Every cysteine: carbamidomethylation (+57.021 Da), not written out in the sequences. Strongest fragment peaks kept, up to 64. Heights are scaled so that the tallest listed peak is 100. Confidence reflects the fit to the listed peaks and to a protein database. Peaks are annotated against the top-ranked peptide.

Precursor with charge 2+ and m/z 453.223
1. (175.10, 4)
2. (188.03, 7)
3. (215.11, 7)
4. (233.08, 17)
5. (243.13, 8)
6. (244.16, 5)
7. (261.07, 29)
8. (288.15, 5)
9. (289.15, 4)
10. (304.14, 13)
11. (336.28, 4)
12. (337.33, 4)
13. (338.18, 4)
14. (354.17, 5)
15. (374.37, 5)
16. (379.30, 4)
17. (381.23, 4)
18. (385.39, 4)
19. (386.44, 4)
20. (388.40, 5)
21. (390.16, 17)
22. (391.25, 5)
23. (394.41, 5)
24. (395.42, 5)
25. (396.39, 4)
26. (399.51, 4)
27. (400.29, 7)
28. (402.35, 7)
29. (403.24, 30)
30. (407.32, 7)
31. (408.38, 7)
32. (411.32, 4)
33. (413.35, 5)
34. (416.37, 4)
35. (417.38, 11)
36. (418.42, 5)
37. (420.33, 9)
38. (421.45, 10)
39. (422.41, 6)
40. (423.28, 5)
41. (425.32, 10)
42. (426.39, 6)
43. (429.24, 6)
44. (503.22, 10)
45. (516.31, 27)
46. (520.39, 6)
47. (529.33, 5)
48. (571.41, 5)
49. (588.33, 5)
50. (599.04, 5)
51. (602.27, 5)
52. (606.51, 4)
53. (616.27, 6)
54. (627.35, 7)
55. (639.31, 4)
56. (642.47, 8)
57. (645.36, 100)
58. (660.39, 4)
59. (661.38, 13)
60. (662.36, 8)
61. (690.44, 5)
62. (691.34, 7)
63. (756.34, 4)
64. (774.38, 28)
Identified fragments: 175.10 is y1; 233.08 is a2; 243.13 is b2-H2O; 261.07 is b2; 390.16 is b3; 391.25 is b3 iso1; 403.24 is y3; 503.22 is b4; 516.31 is y4; 588.33 is a5; 616.27 is b5; 627.35 is y5-H2O; 645.36 is y5; 774.38 is y6
Matches: {"MEEILDR": "outside chance, 35%", "MEEVLER": "outside chance, 30%", "MEELVER": "outside chance, 15%", "MEEINAAK": "outside chance, 5%"}
Measured neutral mass: 904.431 Da

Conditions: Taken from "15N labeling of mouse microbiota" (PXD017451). Experimental condition: organism: Mus musculus gut microbiota; material: stool; treatment: 15N-labelled diet; mixture: labelled sample plus unlabelled day 0 reference. Protein cleavage by trypsin. Which instrument and fragmentation? LTQ Orbitrap Elite and CID. Fragment m/z values are accurate only to about 0.5.